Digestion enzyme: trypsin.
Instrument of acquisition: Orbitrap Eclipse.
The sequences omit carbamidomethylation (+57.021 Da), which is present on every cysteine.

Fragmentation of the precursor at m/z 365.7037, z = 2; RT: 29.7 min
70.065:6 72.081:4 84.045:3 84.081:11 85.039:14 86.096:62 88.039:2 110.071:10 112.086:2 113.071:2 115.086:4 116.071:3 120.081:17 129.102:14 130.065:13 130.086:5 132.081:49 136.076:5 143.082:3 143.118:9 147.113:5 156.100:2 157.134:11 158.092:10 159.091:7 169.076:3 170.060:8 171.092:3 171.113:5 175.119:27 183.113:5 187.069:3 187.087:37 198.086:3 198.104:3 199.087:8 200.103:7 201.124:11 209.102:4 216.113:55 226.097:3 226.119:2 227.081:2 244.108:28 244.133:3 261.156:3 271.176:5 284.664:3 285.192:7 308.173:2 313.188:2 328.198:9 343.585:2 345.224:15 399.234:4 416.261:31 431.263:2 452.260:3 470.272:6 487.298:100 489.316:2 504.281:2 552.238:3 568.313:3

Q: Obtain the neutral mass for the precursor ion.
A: 729.393 Da = 2 × (m/z − 1.00728).

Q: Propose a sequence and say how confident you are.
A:
- GWAAGIR (prob. 99%)

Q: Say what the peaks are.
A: imm L/I at 86.096 | imm R-NH3 at 112.086 | internal AA-CO at 115.086 | internal AA at 143.082 | internal GI-CO at 143.118 | y1-NH3 at 158.092 | imm W at 159.091 | internal GI at 171.113 | y1 at 175.119 | internal AAG at 200.103 | a2 at 216.113 | b2-H2O at 226.097 | b2 at 244.108 | y2-NH3 at 271.176 | internal AAGI at 313.188 | y3-NH3 at 328.198 | y3 at 345.224 | y4-NH3 at 399.234 | y4 at 416.261 | y5-NH3 at 470.272 | y5 at 487.298

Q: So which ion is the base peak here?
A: The peak at m/z 487.298 is the ion y5, which here means the last 5 residues (AAGIR), charge 1+.

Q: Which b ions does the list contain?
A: b2.

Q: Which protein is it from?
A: Myosin H (TGME49_243250, A0A125YQD4), residues 1114 to 1120.